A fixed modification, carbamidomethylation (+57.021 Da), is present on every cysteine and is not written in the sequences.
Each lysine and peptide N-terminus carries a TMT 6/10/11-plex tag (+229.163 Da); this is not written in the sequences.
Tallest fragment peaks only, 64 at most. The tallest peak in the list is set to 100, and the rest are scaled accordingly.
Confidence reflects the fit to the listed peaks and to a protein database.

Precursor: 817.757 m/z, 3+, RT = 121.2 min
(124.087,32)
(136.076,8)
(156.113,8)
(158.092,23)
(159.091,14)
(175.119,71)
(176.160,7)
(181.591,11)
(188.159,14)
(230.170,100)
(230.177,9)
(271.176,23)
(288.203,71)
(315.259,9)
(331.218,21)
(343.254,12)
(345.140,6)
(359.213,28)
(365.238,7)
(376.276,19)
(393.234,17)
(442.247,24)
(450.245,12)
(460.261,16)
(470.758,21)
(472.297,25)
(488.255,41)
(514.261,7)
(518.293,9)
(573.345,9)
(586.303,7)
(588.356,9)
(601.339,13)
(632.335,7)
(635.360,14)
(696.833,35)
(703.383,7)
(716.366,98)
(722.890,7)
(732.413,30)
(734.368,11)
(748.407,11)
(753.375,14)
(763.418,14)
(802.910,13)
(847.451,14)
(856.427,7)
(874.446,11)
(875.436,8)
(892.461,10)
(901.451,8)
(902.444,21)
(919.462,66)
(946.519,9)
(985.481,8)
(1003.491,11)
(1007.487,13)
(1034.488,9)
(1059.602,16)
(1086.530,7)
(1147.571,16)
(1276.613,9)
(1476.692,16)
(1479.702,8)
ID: IEYQEDRNDLVISETELR (confident)
Elemental formula: C102[13C]4H172N27[15N]O38
Bond coverage: 13 of 17
Precursor neutral mass: 2450.249 Da
Stretches of unproven order: R7-D9, S13-E14, T15-E16
Ions assigned:
(124.087,32) "?"
(136.076,8) "Imm-Y"
(156.113,8) "?"
(158.092,23) "y1-NH3"
(159.091,14) "?"
(175.119,71) "y1"
(176.160,7) "?"
(181.591,11) "?"
(188.159,14) "?"
(230.170,100) "tag ion"
(230.177,9) "?"
(271.176,23) "y2-NH3"
(288.203,71) "y2"
(315.259,9) "a1"
(331.218,21) "?"
(343.254,12) "b1"
(345.140,6) "?"
(359.213,28) "?"
(365.238,7) "?"
(376.276,19) "?"
(393.234,17) "?"
(442.247,24) "?"
(450.245,12) "?"
(460.261,16) "?"
(470.758,21) "?"
(472.297,25) "b2"
(488.255,41) "?"
(514.261,7) "?"
(518.293,9) "y4"
(573.345,9) "?"
(586.303,7) "?"
(588.356,9) "?"
(601.339,13) "?"
(632.335,7) "?"
(635.360,14) "b3"
(696.833,35) "b9²⁺"
(703.383,7) "?"
(716.366,98) "?"
(722.890,7) "y12²⁺"
(732.413,30) "?"
(734.368,11) "y6"
(748.407,11) "?"
(753.375,14) "b10²⁺"
(763.418,14) "b4"
(802.910,13) "b11²⁺"
(847.451,14) "y7"
(856.427,7) "?"
(874.446,11) "b5-H2O"
(875.436,8) "b5-NH3"
(892.461,10) "b5"
(901.451,8) "?"
(902.444,21) "?"
(919.462,66) "?"
(946.519,9) "y8"
(985.481,8) "?"
(1003.491,11) "?"
(1007.487,13) "b6"
(1034.488,9) "?"
(1059.602,16) "y9"
(1086.530,7) "?"
(1147.571,16) "?"
(1276.613,9) "?"
(1476.692,16) "?"
(1479.702,8) "?"
Likely also present: EELDWTTNELR [z=2] - b2 488.255, b3 601.339, y5 632.335, b4 716.366, b5 902.444, y7 919.462, b6 1003.491, y8 1034.488, y9 1147.571, y10 1276.613

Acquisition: Sample organism: Sus scrofa domesticus. The sample: material: lung tissue; tmt mix: control and hydrogen sulfide inhalation lung samples; fraction: fraction 4. Digestion: trypsin. Fragment spectra were generated by HCD and measured on Orbitrap Fusion Lumos.